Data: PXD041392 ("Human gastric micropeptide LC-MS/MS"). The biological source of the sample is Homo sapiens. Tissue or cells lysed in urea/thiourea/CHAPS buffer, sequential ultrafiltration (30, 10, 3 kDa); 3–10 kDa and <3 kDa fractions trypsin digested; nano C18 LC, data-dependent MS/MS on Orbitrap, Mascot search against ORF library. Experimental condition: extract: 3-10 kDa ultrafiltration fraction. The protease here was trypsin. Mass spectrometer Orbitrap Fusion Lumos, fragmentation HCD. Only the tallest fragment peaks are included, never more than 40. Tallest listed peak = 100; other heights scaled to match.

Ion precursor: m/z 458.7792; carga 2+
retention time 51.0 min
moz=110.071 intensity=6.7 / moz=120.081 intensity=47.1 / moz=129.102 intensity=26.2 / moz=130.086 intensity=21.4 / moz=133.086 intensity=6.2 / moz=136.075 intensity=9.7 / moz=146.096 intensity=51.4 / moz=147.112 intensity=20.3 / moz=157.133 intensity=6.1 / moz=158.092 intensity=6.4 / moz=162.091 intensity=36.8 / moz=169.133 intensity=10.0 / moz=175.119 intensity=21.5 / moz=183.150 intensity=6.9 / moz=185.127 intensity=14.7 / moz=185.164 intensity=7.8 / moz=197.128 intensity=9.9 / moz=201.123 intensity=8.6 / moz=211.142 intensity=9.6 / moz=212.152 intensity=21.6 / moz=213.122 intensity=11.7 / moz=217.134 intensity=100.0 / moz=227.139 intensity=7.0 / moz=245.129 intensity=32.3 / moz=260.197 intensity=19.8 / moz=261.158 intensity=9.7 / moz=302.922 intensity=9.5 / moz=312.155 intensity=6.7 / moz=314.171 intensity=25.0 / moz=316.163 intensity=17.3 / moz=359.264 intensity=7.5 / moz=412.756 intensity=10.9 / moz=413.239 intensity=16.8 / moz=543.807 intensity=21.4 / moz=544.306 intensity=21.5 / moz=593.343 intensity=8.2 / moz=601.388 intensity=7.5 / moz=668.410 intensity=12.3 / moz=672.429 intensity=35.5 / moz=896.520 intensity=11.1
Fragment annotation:
147.112  y1 +K
260.197  y2 +I
359.264  y3 +V
601.388  y5 +LE
672.429  y6 +A
245.129  b2 +[Delta:H(2)C(2)]-AF
316.163  b3 +A
129.102  y1-18
130.086  y1-17
217.134  a2
157.133  internal AL-28
185.127  internal AL
314.171  internal ALE
413.239  internal ALEV
120.081  imm F
Sequence: [Delta:H(2)C(2)]-AFALEVIK
Posterior probability: 0.85
Also possible: something else (prob. 0.15)
PTMs: an acetaldehyde adduct on the N-terminus; Precursor mass error: +1.0 ppm; Bond coverage: 5 of 7; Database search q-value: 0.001; Source protein: Inorganic pyrophosphatase 2, mitochondrial (PPA2, Q9H2U2); Location: 262-269; Organism: Homo sapiens; Neutral mass: 915.544 Da; Order not fixed by the main ion series: A1-F2, L4-E5